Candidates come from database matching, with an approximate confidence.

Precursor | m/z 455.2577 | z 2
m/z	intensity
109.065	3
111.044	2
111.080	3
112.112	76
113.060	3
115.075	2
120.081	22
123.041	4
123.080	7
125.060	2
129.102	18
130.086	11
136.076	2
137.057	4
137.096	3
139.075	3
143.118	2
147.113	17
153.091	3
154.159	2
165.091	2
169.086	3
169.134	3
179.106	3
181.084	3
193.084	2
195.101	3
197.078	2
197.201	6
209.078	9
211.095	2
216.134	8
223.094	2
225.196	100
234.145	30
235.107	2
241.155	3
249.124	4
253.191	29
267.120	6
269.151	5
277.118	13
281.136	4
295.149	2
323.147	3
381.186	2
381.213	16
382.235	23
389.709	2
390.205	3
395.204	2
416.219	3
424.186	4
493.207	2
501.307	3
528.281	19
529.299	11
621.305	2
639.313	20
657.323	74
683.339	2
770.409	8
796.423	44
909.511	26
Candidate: [+26.0157]-LLEFFSK (confidence 85%)
PTMs: an acetaldehyde adduct on the N-terminus; Monoisotopic mass: 908.5008 Da; Error: +0.1 ppm; Cleavages seen: 6 of 6; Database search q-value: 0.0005; Precursor neutral mass: 908.501 Da
Peak annotations:
109.065	3	?
111.044	2	?
111.080	3	?
112.112	76	a1
113.060	3	?
115.075	2	?
120.081	22	imm(F)
123.041	4	?
123.080	7	?
125.060	2	?
129.102	18	y1-H2O
130.086	11	y1-NH3
136.076	2	?
137.057	4	?
137.096	3	?
139.075	3	?
143.118	2	?
147.113	17	y1
153.091	3	?
154.159	2	?
165.091	2	?
169.086	3	?
169.134	3	?
179.106	3	?
181.084	3	?
193.084	2	?
195.101	3	?
197.078	2	?
197.201	6	?
209.078	9	?
211.095	2	?
216.134	8	y2-H2O
223.094	2	?
225.196	100	a2
234.145	30	y2
235.107	2	int(FS)
241.155	3	?
249.124	4	int(EF-CO)
253.191	29	b2
267.120	6	?
269.151	5	?
277.118	13	int(EF)
281.136	4	?
295.149	2	?
323.147	3	?
381.186	2	?
381.213	16	y3
382.235	23	b3
389.709	2	?
390.205	3	int(LEF)
395.204	2	?
416.219	3	?
424.186	4	int(EFF)
493.207	2	?
501.307	3	a4
528.281	19	y4
529.299	11	b4
621.305	2	?
639.313	20	y5-H2O
657.323	74	y5
683.339	2	?
770.409	8	y6
796.423	44	?
909.511	26	prec

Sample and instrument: Source species: Nicotiana benthamiana. The study isolates plant Cajal bodies from Nicotiana benthamiana leaves by fluorescence-activated nuclei and particle sorting of coilin-GFP-labelled particles and profiles them by label-free proteomics against nuclear input and negative-control samples. TurboID proximity labelling with Cajal body proteins as baits, against free TurboID, complements the isolated proteome. The deposited runs are search-engine peak list partitions, each pooling spectra from all samples of one experiment. Experimental condition: material: leaf nuclear fractions and isolated Cajal bodies; extract: fluorescence-activated sorted nuclei and particles, crosslink reversed; method: label-free, Orbitrap Exploris 480, top20 HCD; pooled peak list. Digestion of the proteins employed trypsin. Fragments with a clear isotope pattern were recalculated as singly charged ions.